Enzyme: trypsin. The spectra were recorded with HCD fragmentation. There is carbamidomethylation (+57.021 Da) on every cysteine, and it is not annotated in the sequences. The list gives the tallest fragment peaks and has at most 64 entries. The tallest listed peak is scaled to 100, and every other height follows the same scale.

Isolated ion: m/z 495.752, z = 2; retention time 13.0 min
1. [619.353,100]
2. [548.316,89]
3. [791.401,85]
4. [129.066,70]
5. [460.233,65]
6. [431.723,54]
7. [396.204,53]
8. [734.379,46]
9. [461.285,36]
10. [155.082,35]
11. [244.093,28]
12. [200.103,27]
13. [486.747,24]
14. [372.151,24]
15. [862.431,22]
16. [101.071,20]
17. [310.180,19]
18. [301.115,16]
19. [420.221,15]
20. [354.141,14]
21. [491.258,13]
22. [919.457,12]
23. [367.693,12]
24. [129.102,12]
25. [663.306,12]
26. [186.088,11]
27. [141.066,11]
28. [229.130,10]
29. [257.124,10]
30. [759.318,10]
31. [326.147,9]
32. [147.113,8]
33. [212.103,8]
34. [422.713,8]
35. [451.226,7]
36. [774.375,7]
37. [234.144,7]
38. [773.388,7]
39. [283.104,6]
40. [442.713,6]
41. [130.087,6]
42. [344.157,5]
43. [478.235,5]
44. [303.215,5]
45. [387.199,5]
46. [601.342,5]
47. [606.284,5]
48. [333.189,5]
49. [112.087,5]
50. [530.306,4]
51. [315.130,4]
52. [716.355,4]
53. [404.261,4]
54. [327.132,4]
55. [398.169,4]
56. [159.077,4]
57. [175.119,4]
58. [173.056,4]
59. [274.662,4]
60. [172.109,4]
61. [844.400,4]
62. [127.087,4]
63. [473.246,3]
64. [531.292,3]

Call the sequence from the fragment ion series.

Precursor record: m/z 495.752 | charge 2+ | neutral mass 989.489 Da.

The y series is read from the C-terminus and starts from water plus a proton (19.018):
y1 147.113: +128.095 = K
y2 303.215: +156.102 = R
y3 404.261: +101.046 = T
y4 461.285: +57.024 = G
y5 548.316: +87.031 = S
y6 619.353: +71.037 = A
y7 734.379: +115.026 = D
y8 791.401: +57.022 = G
y9 862.431: +71.030 = A
y10 919.457: +57.026 = G
From the final y ion to the whole peptide (MH+): 71.04 = A

b series, read from the N-terminus, beginning at a proton (1.007):
b(n) 129.066: +128.059 = possibly Q, or A + G (order not shown)
b(n) 200.103: +71.037 = A
b(n) 257.124: +57.021 = G
b(n) 372.151: +115.027 = D

Calculated mass 989.489 Da; matched peptide AGAGDASGTRK.

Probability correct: 99%
Identified fragments: y1 at 147.113, y2 at 303.215, y3 at 404.261, y4 at 461.285, y5 at 548.316, y5++ at 274.662, y6 at 619.353, y6++ at 310.180, y7 at 734.379, y7++ at 367.693, y8 at 791.401, y8++ at 396.204, y9 at 862.431, y9++ at 431.723, y10 at 919.457, y10++ at 460.233, b2 at 129.066, b3 at 200.103, b4 at 257.124, b5 at 372.151, y1-H2O at 129.102, y1-NH3 at 130.087, y5-H2O at 530.306, y5-NH3 at 531.292, y6-H2O at 601.342, y8-H2O at 773.388, y8-NH3 at 774.375, y8-H2O++ at 387.199, y9-H2O++ at 422.713, y10-H2O++ at 451.226, b5-H2O at 354.141, a2 at 101.071, a3 at 172.109, a4 at 229.130, a5 at 344.157, precursor-H2O++ at 486.747, int(AS-H2O) at 141.066, int(AS) at 159.077, int(GD) at 173.056, int(GAG) at 186.088, int(AGD) at 244.093, int(GAGD) at 301.115, int(AGDA) at 315.130, immonium R-NH3 at 112.087